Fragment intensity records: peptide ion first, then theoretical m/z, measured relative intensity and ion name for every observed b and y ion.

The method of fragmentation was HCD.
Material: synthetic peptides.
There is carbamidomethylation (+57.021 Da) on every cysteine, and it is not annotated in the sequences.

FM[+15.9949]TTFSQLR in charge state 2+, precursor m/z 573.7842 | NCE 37
-----
(999.493 2.0) (y8)
(852.457 100.0) (y7)
(751.410 48.0) (y6)
(650.362 42.0) (y5)
(503.294 33.0) (y4)
(416.262 6.0) (y3)
(396.159 2.0) (b3)
(325.685 1.0) (y5^2)
(295.111 20.0) (b2)
(288.203 8.0) (y2)
(175.119 25.0) (y1)
-----

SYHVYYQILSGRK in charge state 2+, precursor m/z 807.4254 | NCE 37
-----
(1226.689 38.0) (y10)
(1127.621 67.0) (y9)
(964.557 28.0) (y8)
(801.494 18.0) (y7)
(682.378 6.0) (y11^2)
(673.436 11.0) (y6)
(650.293 2.0) (b5)
(560.352 7.0) (y5)
(487.230 22.0) (b4)
(447.267 9.0) (y4)
(388.162 100.0) (b3)
(360.235 2.0) (y3)
(147.113 2.0) (y1)
-----

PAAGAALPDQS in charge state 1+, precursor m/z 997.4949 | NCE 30
-----
(892.452 3.0) (b10)
(829.405 1.0) (y9)
(764.394 3.0) (b9)
(649.367 2.0) (b8)
(559.272 16.0) (y5)
(552.314 48.0) (b7)
(446.188 41.0) (y4)
(439.230 100.0) (b6)
(368.193 28.0) (b5)
(349.135 3.0) (y3)
(297.156 16.0) (b4)
(240.134 16.0) (b3)
(234.108 4.0) (y2)
(169.097 5.0) (b2)
-----

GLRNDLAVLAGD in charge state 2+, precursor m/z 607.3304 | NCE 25
-----
(1023.595 11.0) (b10)
(952.557 59.0) (b9)
(839.473 100.0) (b8)
(740.405 27.0) (b7)
(669.368 7.0) (b6)
(556.284 3.0) (b5)
(545.293 2.0) (y6)
(540.812 11.0) (b11^2)
(512.301 39.0) (b10^2)
(476.782 76.0) (b9^2)
(474.256 9.0) (y5)
(441.257 1.0) (b4)
(420.240 43.0) (b8^2)
(375.187 40.0) (y4)
(370.706 4.0) (b7^2)
(262.103 45.0) (y3)
(191.066 21.0) (y2)
(171.113 2.0) (b2)
(134.045 13.0) (y1)
-----

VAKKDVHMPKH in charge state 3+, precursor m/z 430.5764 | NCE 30
-----
(909.497 10.0) (b8)
(863.419 7.0) (y7)
(649.324 6.0) (y5)
(595.827 27.0) (y10^2)
(567.826 7.0) (b10^2)
(560.308 24.0) (y9^2)
(542.330 18.0) (b5)
(512.265 16.0) (y4)
(496.261 21.0) (y8^2)
(455.252 10.0) (b8^2)
(389.732 11.0) (b7^2)
(381.224 34.0) (y3)
(374.700 21.0) (y6^2)
(325.166 8.0) (y5^2)
(284.172 5.0) (y2)
(171.113 11.0) (b2)
(156.077 100.0) (y1)
-----

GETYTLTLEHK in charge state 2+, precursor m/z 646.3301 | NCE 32
-----
(1105.589 23.0) (y9)
(1004.541 39.0) (y8)
(841.478 100.0) (y7)
(740.430 51.0) (y6)
(627.346 54.0) (y5)
(553.298 12.0) (y9^2)
(552.230 4.0) (b5)
(526.298 19.0) (y4)
(502.774 8.0) (y8^2)
(451.182 2.0) (b4)
(421.243 4.0) (y7^2)
(413.214 17.0) (y3)
(370.719 2.0) (y6^2)
(288.119 40.0) (b3)
(284.172 53.0) (y2)
(187.071 57.0) (b2)
(147.113 9.0) (y1)
-----

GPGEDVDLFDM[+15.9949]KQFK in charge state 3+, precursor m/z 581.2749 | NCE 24
-----
(959.466 2.2) (y7)
(812.397 4.3) (y6)
(794.372 100.0) (y13^2)
(783.352 2.2) (b8)
(765.861 10.9) (y12^2)
(701.340 34.8) (y11^2)
(670.268 4.3) (b7)
(643.826 13.0) (y10^2)
(594.292 8.7) (y9^2)
(536.778 15.2) (y8^2)
(480.236 4.3) (y7^2)
(456.173 2.2) (b5)
(349.189 8.7) (y5^2)
(341.146 10.9) (b4)
(294.181 2.2) (y2)
(212.103 8.7) (b3)
(155.081 30.4) (b2)
(147.113 2.2) (y1)
-----

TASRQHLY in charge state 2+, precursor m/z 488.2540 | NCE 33
-----
(874.453 6.0) (y7)
(803.416 19.0) (y6)
(716.384 2.0) (y5)
(681.343 100.0) (b6)
(544.284 16.0) (b5)
(437.730 3.0) (y7^2)
(416.225 7.0) (b4)
(402.212 2.0) (y6^2)
(397.717 21.0) (b7^2)
(341.175 51.0) (b6^2)
(295.165 12.0) (y2)
(182.081 13.0) (y1)
(173.092 9.0) (b2)
-----

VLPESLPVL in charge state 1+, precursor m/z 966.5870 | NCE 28
-----
(867.519 2.2) (y8)
(835.492 6.6) (b8)
(754.435 86.8) (y7)
(736.424 12.1) (b7)
(639.371 91.2) (b6)
(528.339 2.2) (y5)
(526.287 65.9) (b5)
(441.307 18.7) (y4)
(439.255 12.1) (b4)
(328.223 100.0) (y3)
(310.213 6.6) (b3)
(231.170 3.3) (y2)
(213.160 5.5) (b2)
-----

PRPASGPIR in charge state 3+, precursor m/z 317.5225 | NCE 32
-----
(697.399 6.0) (y7)
(600.346 15.0) (y6)
(566.305 21.0) (b6)
(529.309 42.0) (y5)
(509.283 7.0) (b5)
(442.277 65.0) (y4)
(427.254 19.0) (y8^2)
(422.251 48.0) (b4)
(385.256 69.0) (y3)
(351.214 4.0) (b3)
(288.203 65.0) (y2)
(283.656 4.0) (b6^2)
(255.145 6.0) (b5^2)
(254.161 76.0) (b2)
(221.642 5.0) (y4^2)
(211.629 16.0) (b4^2)
(193.132 61.0) (y3^2)
(175.119 100.0) (y1)
-----

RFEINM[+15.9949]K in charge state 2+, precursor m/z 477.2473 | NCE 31
-----
(807.382 15.0) (b6)
(797.386 3.0) (y6)
(660.346 100.0) (b5)
(650.318 1.0) (y5)
(546.303 51.0) (b4)
(521.275 4.0) (y4)
(433.219 57.0) (b3)
(408.191 7.0) (y3)
(404.195 6.0) (b6^2)
(330.677 5.0) (b5^2)
(304.177 5.0) (b2)
(294.148 18.0) (y2)
(273.655 1.0) (b4^2)
(147.113 30.0) (y1)
-----

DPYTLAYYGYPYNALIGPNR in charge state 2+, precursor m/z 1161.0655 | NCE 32
-----
(1497.749 5.0) (y13)
(1334.685 36.0) (y12)
(1277.664 13.0) (y11)
(1207.531 3.0) (b10)
(1114.600 90.0) (y10)
(1044.467 5.0) (b9)
(1017.548 3.0) (y9)
(987.446 7.0) (b8)
(854.484 6.0) (y8)
(824.383 29.0) (b7)
(740.441 9.0) (y7)
(669.404 12.0) (y6)
(661.319 93.0) (b6)
(590.282 33.0) (b5)
(557.804 2.0) (y10^2)
(556.320 25.0) (y5)
(477.198 62.0) (b4)
(443.236 100.0) (y4)
(386.215 16.0) (y3)
(376.150 37.0) (b3)
(213.087 22.0) (b2)
(175.119 8.0) (y1)
-----

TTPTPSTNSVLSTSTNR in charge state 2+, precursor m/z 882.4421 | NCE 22
-----
(1561.782 2.0) (y15)
(1363.681 9.0) (y13)
(831.918 2.0) (y16^2)
(781.394 100.0) (y15^2)
(778.405 3.0) (y7)
(682.344 18.0) (y13^2)
(665.321 3.0) (y6)
(477.242 1.0) (y4)
(401.203 4.0) (b4)
(203.103 2.0) (b2)
-----